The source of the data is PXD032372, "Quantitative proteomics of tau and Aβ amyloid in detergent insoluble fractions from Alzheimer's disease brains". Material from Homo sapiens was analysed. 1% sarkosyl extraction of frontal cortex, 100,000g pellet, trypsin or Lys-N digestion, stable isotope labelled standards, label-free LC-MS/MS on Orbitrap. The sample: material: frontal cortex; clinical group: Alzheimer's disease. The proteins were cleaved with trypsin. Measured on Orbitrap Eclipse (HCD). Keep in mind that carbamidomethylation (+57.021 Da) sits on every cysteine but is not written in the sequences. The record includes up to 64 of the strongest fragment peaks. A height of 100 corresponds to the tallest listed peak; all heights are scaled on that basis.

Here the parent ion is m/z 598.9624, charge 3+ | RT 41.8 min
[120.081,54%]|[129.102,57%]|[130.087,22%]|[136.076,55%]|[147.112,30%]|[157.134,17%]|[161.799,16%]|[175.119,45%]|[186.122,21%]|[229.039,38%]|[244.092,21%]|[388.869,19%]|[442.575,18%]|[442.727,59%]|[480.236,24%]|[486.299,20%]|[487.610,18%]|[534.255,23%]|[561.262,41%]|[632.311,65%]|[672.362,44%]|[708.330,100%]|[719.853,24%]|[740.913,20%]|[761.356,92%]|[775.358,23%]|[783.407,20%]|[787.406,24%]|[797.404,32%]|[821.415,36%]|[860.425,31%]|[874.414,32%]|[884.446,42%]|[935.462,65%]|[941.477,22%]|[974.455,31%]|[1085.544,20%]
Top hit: RSESTFLNVENQNTR [very strong, 99%]
Modifications: none; Calculated mass: 1793.8656 Da; Precursor mass error: -0.1 ppm; Share of listed intensity explained: 44%; From protein: Protocadherin-19 (PCDH19, Q8TAB3); Residues: 827-841; Taxon: Homo sapiens; Neutral mass: 1793.865 Da
Peak labels:
- 175.119: y1
- 632.311: y5
- 761.356: y6
- 860.425: y7
- 974.455: y8
- 561.262: b5
- 708.330: b6
- 821.415: b7
- 935.462: b8
- 244.092: int EN
- 120.081: Imm-F